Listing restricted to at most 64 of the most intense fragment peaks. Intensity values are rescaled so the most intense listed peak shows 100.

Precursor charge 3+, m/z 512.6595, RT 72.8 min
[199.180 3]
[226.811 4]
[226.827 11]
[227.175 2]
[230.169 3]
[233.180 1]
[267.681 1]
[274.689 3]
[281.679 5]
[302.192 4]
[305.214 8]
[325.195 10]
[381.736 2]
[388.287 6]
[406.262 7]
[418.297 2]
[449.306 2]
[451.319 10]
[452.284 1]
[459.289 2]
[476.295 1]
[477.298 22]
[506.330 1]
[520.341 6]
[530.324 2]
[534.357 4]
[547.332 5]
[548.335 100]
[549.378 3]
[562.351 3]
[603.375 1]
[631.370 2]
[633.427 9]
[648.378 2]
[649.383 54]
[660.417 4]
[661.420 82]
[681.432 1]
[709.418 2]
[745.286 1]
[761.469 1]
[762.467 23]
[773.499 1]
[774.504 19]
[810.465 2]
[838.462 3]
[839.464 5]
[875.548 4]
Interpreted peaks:
internal-IL-CO	199.180
internal-IL	227.175
y2++	267.681
intact tag	305.214
y3++	325.195
y4++	381.736
b1	406.262
a2	449.306
y1	451.319
b2-H2O	459.289
b2	477.298
a3	520.341
b3-H2O	530.324
y2	534.357
b3	548.335
y3-H2O	631.370
a4	633.427
y3	649.383
b4	661.420
y4	762.467
b5	774.504
y5	875.548
Matches: {"[TMTpro]-TAAILLDT[Dehydrated]K[TMTpro]": "85%"}
Modified residues: a TMTpro tag on the N-terminus, dehydration on T8 and a TMTpro tag on K9 | Calculated mass: 1534.9580 Da | Precursor error: -0.8 ppm | Explained intensity: 83% | Backbone bonds with an ion: 8 of 8 | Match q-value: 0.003 | Stretches of unproven order: none

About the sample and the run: Digestion of the proteins employed trypsin. The instrument in this experiment was Orbitrap Fusion Lumos.